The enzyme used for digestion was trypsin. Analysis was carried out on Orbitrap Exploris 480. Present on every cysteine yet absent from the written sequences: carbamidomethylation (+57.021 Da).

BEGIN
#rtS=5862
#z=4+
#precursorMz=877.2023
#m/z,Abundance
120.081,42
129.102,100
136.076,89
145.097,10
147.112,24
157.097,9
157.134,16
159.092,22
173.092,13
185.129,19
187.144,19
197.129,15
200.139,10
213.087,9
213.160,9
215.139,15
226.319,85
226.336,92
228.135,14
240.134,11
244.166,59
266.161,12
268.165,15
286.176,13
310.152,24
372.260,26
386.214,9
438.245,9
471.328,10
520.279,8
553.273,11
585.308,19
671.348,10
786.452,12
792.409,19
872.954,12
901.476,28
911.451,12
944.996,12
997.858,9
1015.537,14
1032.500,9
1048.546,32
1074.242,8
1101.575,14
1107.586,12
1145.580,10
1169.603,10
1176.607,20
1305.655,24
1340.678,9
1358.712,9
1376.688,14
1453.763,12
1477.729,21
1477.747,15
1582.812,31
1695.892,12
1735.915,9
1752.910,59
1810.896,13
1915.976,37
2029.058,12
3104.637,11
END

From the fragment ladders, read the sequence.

Precursor m/z 877.2023, charge 4+, neutral mass 3504.780 Da.

y ladder, starting at 19.018 for water plus a proton, read from the C-terminus:
y1 147.112: +128.094 = K
y2 244.166: +97.054 = P
y3 372.260: +128.094 = K
y4 471.328: +99.068 = V
y6 786.452: +315.124 = possibly E + W (order not shown)
y7 901.476: +115.024 = D
y8 1048.546: +147.070 = F
y9 1176.607: +128.061 = Q
y10 1305.655: +129.048 = E
y11 1376.688: +71.033 = A
y12 1477.729: +101.041 = T
y(n) 1810.896: +333.167 = possibly F + W (order not shown)
Delta mass, final y ion to intact peptide (MH+): 1694.89 = a gap, not read here

b series, N-terminal residue first, counted from a proton (1.007):
b2 173.092: +172.085 = possibly A + T (order not shown)
b3 310.152: +137.060 = H
b4 438.245: +128.093 = K
b5 553.273: +115.028 = tentatively D
b(n) 911.451: +358.178 = a gap, not read here
b(n) 1340.678: +429.227 = a gap, not read here
b(n) 1453.763: +113.085 = L/I
b(n) 1582.812: +129.049 = E
b(n) 1695.892: +113.080 = L/I
b(n) 1752.910: +57.018 = G
b(n) 1915.976: +163.066 = Y
b(n) 2029.058: +113.082 = L/I

Partial sequence: [172.085 Da]HK[115.028 Da][358.178 Da][429.227 Da]LELGYLTAEQFD[315.124 Da]VKPK. L is written for L/I.

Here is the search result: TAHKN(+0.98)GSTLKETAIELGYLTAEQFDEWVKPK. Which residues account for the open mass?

TA accounts for the 172.085 gap (calc. 172.085).
N(+0.98) accounts for the 115.028 gap (calc. 115.027).
GSTL accounts for the 358.178 gap (calc. 358.185).
KETA accounts for the 429.227 gap (calc. 429.222).
EW accounts for the 315.124 gap (calc. 315.122).
Total: 3504.778 Da calculated, 3504.780 Da from the precursor.

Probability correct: 95%
Marked peaks: 147.112 y1+ +K, 244.166 y2+ +P, 372.260 y3+ +K, 471.328 y4+ +V, 786.452 y6+ +EW, 901.476 y7+ +D, 1048.546 y8+ +F, 1176.607 y9+ +Q, 1305.655 y10+ +E, 1376.688 y11+ +A, 1477.729 y12+ +T, 1810.896 y15+ +GYL, 1169.603 y20++, 173.092 b2+ +TA, 310.152 b3+ +H, 438.245 b4+ +K, 553.273 b5+ +N(+0.98), 911.451 b9+, 520.279 b10++ +K, 1340.678 b13+ +ETA, 1453.763 b14+ +I, 1582.812 b15+ +E, 1695.892 b16+ +L, 1752.910 b17+ +G, 1915.976 b18+ +Y, 2029.058 b19+ +L, 129.102 y1-H2O+, 145.097 a2+, 872.954 prec-NH3++++, 157.134 AI-CO internal, 185.129 AI internal, 187.144 TL-CO internal, 197.129 TL-H2O internal, 215.139 TL internal, 266.161 HK internal, 268.165 TAI-H2O internal, 286.176 TAI internal, 120.081 imm F, 136.076 imm Y, 159.092 imm W